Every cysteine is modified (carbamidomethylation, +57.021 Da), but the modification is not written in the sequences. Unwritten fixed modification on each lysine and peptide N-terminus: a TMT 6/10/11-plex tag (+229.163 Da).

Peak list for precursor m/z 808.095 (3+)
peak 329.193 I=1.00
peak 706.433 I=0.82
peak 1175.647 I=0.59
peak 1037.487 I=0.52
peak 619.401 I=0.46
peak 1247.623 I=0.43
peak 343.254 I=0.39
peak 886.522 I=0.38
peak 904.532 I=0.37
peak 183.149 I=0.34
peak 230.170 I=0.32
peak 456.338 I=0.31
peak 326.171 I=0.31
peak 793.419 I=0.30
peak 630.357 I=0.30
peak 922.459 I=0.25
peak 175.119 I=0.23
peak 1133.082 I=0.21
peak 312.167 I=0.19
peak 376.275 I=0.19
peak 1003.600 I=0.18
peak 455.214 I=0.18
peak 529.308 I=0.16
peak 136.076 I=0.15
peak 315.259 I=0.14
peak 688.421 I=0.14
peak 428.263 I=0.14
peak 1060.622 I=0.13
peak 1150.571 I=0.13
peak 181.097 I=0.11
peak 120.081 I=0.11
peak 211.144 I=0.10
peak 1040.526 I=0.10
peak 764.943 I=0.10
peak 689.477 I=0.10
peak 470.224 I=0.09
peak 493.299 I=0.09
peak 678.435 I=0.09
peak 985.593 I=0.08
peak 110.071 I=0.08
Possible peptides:
* IIYSPTVGDPIDEYTTVPGR (99%)
Explained intensity: 90% | Precursor neutral mass: 2421.263 Da
Peak identities:
peak 329.193 I=1.00 "y3"
peak 706.433 I=0.82 "b4"
peak 1175.647 I=0.59 "b9"
peak 1037.487 I=0.52 "y9"
peak 619.401 I=0.46 "b3"
peak 1247.623 I=0.43 "y11"
peak 343.254 I=0.39 "b1"
peak 886.522 I=0.38 "b6-H2O"
peak 904.532 I=0.37 "b6"
peak 183.149 I=0.34 "int. PI-CO"
peak 230.170 I=0.32 "whole tag"
peak 456.338 I=0.31 "b2"
peak 326.171 I=0.31 "int. DPI"
peak 793.419 I=0.30 "y7"
peak 630.357 I=0.30 "y6"
peak 922.459 I=0.25 "y8"
peak 175.119 I=0.23 "y1"
peak 1133.082 I=0.21 "?"
peak 312.167 I=0.19 "y3-NH3"
peak 376.275 I=0.19 "?"
peak 1003.600 I=0.18 "b7"
peak 455.214 I=0.18 "int. PIDE"
peak 529.308 I=0.16 "y5"
peak 136.076 I=0.15 "immonium Y"
peak 315.259 I=0.14 "a1"
peak 688.421 I=0.14 "b4-H2O"
peak 428.263 I=0.14 "y4"
peak 1060.622 I=0.13 "b8"
peak 1150.571 I=0.13 "y10"
peak 181.097 I=0.11 "?"
peak 120.081 I=0.11 "?"
peak 211.144 I=0.10 "int. PI"
peak 1040.526 I=0.10 "?"
peak 764.943 I=0.10 "?"
peak 689.477 I=0.10 "?"
peak 470.224 I=0.09 "int. PTVGD"
peak 493.299 I=0.09 "?"
peak 678.435 I=0.09 "a4"
peak 985.593 I=0.08 "b7-H2O"
peak 110.071 I=0.08 "?"

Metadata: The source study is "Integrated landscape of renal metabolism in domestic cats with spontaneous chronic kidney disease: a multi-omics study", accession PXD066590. Source species: Felis catus. Sample details: material: kidney medulla. Cleavage enzyme: trypsin. Run on Orbitrap Fusion Lumos.